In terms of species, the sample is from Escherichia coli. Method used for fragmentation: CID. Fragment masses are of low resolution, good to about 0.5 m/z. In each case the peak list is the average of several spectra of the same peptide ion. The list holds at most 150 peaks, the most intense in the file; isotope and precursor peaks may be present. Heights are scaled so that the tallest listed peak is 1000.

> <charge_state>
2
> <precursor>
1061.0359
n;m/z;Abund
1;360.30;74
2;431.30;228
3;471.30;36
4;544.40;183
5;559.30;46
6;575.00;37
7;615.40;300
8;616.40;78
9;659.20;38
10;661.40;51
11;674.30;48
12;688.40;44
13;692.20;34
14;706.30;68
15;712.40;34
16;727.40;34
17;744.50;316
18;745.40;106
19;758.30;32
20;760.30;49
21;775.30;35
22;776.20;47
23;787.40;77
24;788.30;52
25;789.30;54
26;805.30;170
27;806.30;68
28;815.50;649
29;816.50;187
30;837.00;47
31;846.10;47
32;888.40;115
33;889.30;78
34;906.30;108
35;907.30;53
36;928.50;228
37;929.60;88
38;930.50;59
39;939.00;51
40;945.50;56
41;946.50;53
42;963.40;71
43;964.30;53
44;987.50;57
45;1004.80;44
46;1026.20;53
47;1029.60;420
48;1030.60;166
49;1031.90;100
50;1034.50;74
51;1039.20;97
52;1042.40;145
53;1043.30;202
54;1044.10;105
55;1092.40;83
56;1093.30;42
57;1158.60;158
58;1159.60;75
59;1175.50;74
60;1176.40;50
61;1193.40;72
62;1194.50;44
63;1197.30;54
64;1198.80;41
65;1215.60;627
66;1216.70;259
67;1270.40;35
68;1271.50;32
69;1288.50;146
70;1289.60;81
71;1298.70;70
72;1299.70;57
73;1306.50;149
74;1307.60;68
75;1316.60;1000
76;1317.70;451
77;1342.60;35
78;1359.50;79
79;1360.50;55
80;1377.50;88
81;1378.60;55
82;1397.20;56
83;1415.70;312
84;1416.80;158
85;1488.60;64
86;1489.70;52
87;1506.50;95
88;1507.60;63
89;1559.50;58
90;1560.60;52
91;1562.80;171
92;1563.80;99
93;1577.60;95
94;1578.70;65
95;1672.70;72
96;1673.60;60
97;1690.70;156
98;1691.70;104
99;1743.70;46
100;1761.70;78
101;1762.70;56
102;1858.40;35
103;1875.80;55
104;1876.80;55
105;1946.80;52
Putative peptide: LMGEQFVTGETIAEALANAR
Confidence: almost certain
Modified residues: none
Calculated monoisotopic mass: 2120.0572 Da
Intensity explained: 77%
Bonds covered: 15 of 19
Protein's organism: Escherichia coli
Residues the ladder does not order: L1-M2, G3-Q5, L16-A17
Fragment assignments: y13 1316.60, y8 815.50, y12 1215.60, y13 iso1 1317.70, y10 1029.60, y7 744.50, y14 1415.70, y6 615.40, y12 iso1 1216.70, y4 or b4 431.30, y9 928.50, y8 iso1 816.50, y5 544.40, y15 1562.80, b7 805.30, y10 iso1 1030.60, y11 1158.60, y14 iso1 1416.80, b16 or y16 1690.70, b12 1306.50, b12-H2O 1288.50, b8-H2O 888.40, b8 906.30, y7 iso1 745.40, y15 iso1 1563.80, b15 1577.60, b14 1506.50, y9 iso1 929.60, b13 1377.50, b10 1092.40, b13-H2O 1359.50, b17 1761.70, y6 iso1 616.40, b7-H2O 787.40, y11 iso1 1159.60, y3 360.30, b11-H2O 1175.50, b11 1193.40, b9 963.40, y13-H2O 1298.70, b6 706.30, b12 iso1 1307.60, b7 iso1 806.30, b15 iso1 1578.70, b14-H2O 1488.60, b14 iso1 1507.60, b17 iso1 1762.70, b9-H2O 945.50, b18 1875.80, b13 iso1 1378.60, b8 iso1 907.30, b9 iso1 964.30, b19 1946.80, y18^2 939.00, b17-H2O 1743.70, b5 559.30, b6-H2O 688.40, b11 iso1 1194.50, b10 iso1 1093.30, y7-NH3 727.40